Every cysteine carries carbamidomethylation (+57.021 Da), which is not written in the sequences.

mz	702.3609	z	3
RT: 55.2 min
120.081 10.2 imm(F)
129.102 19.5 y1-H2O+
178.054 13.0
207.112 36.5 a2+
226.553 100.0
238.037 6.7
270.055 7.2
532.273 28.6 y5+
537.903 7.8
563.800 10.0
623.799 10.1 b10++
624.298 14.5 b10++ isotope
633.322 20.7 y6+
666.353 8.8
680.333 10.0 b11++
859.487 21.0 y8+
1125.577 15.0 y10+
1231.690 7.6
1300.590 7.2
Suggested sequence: SFDKQQFVHELITPNSSK
Est. probability: 0.90
Chemical formula: C94H145N25O30
Calculated mass: 2104.0589 Da
Precursor mass error: +0.9 ppm
Intensity explained: 52%
Backbone bonds with an ion: 5 of 17
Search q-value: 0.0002
Protein match: Probable 2,3-bisphosphoglycerate-independent phosphoglycerate mutase (apgM, A0A1M7T5P0)
Protein positions: 2-19
Residues whose order the peaks leave open: S1-V8, H9-E10, P14-K18

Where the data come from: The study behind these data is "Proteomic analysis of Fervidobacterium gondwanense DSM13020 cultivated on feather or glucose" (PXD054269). Derived from Fervidobacterium gondwanense DSM 13020. Conditions of this sample: strain: DSM 13020; genome: CP126501. Protease for the digest: trypsin. Instrument = Orbitrap Exploris 480.